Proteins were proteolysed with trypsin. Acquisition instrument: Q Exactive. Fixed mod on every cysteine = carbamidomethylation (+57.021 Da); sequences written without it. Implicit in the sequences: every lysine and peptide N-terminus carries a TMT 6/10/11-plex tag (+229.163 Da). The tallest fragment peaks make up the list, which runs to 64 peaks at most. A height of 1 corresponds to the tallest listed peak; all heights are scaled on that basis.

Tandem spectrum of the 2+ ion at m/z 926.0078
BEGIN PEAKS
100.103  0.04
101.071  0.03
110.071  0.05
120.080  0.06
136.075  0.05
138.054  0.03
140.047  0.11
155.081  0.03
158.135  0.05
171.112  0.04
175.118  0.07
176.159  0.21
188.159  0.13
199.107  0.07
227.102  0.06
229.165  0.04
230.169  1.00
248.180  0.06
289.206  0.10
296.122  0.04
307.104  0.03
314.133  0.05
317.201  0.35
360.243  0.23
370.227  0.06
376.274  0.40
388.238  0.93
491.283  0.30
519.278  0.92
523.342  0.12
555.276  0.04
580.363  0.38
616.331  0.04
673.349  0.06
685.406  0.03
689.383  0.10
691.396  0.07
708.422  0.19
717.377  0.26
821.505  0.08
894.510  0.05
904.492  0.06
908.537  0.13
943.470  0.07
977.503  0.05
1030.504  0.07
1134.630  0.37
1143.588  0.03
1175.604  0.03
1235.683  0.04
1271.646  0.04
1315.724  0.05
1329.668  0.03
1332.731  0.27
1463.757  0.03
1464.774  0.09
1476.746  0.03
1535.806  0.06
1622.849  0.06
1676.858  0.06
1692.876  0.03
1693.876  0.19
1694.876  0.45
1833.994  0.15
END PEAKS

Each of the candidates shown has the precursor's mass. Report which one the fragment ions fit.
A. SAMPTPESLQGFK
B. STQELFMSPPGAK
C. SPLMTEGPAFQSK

A fits best. Per candidate, the matched b and y ions number 18 for A, 3 for B and 2 for C.

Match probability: 0.99
Peak assignments: {"376.274": "y(1)", "523.342": "y(2)", "580.363": "y(3)", "708.422": "y(4)", "821.505": "y(5)", "908.537": "y(6)", "1134.630": "y(8)", "1235.683": "y(9)", "1332.731": "y(10)", "317.201": "b(1)", "388.238": "b(2)", "519.278": "b(3)", "616.331": "b(4)", "717.377": "b(5)", "943.470": "b(7)", "1030.504": "b(8)", "1143.588": "b(9)", "1271.646": "b(10)", "691.396": "y(4)-NH3", "370.227": "b(2)-H2O", "289.206": "a(1)", "360.243": "a(2)", "491.283": "a(3)", "689.383": "a(5)", "171.112": "int. PT-CO", "199.107": "int. PT", "227.102": "int. PE", "296.122": "int. PES-H2O", "314.133": "int. PES", "555.276": "int. PESLQ", "101.071": "immonium Q", "120.080": "immonium F", "230.169": "intact tag"}